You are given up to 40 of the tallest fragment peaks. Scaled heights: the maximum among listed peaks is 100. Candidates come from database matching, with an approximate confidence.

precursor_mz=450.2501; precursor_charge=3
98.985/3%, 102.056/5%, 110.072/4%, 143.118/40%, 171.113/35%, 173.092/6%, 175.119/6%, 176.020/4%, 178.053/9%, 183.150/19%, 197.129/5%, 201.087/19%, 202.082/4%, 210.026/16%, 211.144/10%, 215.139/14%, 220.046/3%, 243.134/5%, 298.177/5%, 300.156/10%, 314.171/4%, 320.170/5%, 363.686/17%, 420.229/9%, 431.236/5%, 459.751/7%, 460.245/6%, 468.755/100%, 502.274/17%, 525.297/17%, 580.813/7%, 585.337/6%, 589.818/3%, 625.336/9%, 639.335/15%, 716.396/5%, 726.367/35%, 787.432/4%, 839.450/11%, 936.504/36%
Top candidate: VAELPLSHAQQR
Match confidence: 99%
Chemical formula: C58H97N19O18; Calculated mass: 1347.7259 Da; Cleavages seen: 10 of 11; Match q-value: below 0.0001; Species: Pseudomonas aeruginosa; Observed mass: 1347.728 Da
Assignments:
98.985/3% <unknown>, 102.056/5% <Imm-E>, 110.072/4% <Imm-H>, 143.118/40% <a2>, 171.113/35% <b2>, 173.092/6% <internal AE-CO>, 175.119/6% <y1>, 176.020/4% <unknown>, 178.053/9% <unknown>, 183.150/19% <internal LP-CO>, 197.129/5% <unknown>, 201.087/19% <internal AE>, 202.082/4% <unknown>, 210.026/16% <unknown>, 211.144/10% <internal LP>, 215.139/14% <internal EL-CO>, 220.046/3% <unknown>, 243.134/5% <internal EL>, 298.177/5% <internal PLS>, 300.156/10% <b3>, 314.171/4% <internal AEL>, 320.170/5% <y5(2+)>, 363.686/17% <y6(2+)>, 420.229/9% <y7(2+)>, 431.236/5% <y3>, 459.751/7% <unknown>, 460.245/6% <y8-NH3(2+)>, 468.755/100% <y8(2+)>, 502.274/17% <y4>, 525.297/17% <y9(2+)>, 580.813/7% <y10-H2O(2+)>, 585.337/6% <unknown>, 589.818/3% <y10(2+)>, 625.336/9% <y11(2+)>, 639.335/15% <y5>, 716.396/5% <unknown>, 726.367/35% <y6>, 787.432/4% <unknown>, 839.450/11% <y7>, 936.504/36% <y8>

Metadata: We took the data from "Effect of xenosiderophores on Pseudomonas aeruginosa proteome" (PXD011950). organism=Pseudomonas aeruginosa PAO1. Recorded for this sample: strain: PAO1; material: cell lysate; medium: iron-starvation medium. The peptides come from proteins digested with trypsin. MS instrument: Q Exactive.